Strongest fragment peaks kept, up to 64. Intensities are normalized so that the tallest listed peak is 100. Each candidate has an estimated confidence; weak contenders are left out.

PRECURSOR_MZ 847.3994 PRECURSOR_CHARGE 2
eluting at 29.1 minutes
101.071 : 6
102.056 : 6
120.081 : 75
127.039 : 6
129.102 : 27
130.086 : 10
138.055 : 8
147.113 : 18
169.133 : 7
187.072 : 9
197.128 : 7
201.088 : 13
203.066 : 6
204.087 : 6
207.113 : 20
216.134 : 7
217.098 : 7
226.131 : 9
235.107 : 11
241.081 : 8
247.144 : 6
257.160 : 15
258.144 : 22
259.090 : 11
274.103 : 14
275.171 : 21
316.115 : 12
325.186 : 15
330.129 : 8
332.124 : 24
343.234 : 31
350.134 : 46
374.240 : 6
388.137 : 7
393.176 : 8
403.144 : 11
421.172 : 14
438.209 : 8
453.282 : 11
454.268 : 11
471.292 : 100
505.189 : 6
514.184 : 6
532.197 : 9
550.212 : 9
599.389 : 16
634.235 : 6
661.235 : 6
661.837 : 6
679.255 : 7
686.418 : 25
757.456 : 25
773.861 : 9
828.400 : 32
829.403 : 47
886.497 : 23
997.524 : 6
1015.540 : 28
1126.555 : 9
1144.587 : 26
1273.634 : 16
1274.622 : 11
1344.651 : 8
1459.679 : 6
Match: FSDAEEEEASKPVQK
Probability: 99%
Other possibilities: none found
Chemical formula: C72H112N18O29 | Intensity explained: 80% | Species: Drosophila melanogaster | Neutral mass: 1692.784 Da | Order not shown by the fragments: none
Marked peaks: {"y4": 471.292, "F immonium": 120.081, "b3": 350.134, "y9": 1015.540, "y1-H2O": 129.102, "y10": 1144.587, "y6": 686.418, "y7": 757.456, "b3-H2O": 332.124, "y8": 886.497, "y2-NH3": 258.144, "y2": 275.171, "a2": 207.113, "y1": 147.113, "y5": 599.389, "y11": 1273.634, "y2-H2O": 257.160, "int(PVQ)": 325.186, "b4": 421.172, "int(SDA)": 274.103, "int(AE)": 201.088, "int(DAE)": 316.115, "y4-NH3": 454.268, "b2": 235.107, "int(SDAE)": 403.144, "int(EE)": 259.090, "y4-H2O": 453.282, "y1-NH3": 130.086, "b5-H2O": 532.197, "int(DA)": 187.072, "b5": 550.212, "y14^2": 773.861, "int(EE-H2O)": 241.081, "int(AEE)": 330.129, "y12": 1344.651, "a4": 393.176, "int(PV-CO)": 169.133, "b2-H2O": 217.098, "b6": 679.255, "int(EEE)": 388.137, "int(PV)": 197.128, "int(SK)": 216.134, "y13": 1459.679, "int(SD)": 203.066, "E immonium": 102.056, "y9-H2O": 997.524, "Q immonium": 101.071, "y3": 374.240}

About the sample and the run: The sample was prepared from Drosophila melanogaster. Digestion: trypsin. Instrument = Q Exactive; fragmentation = HCD.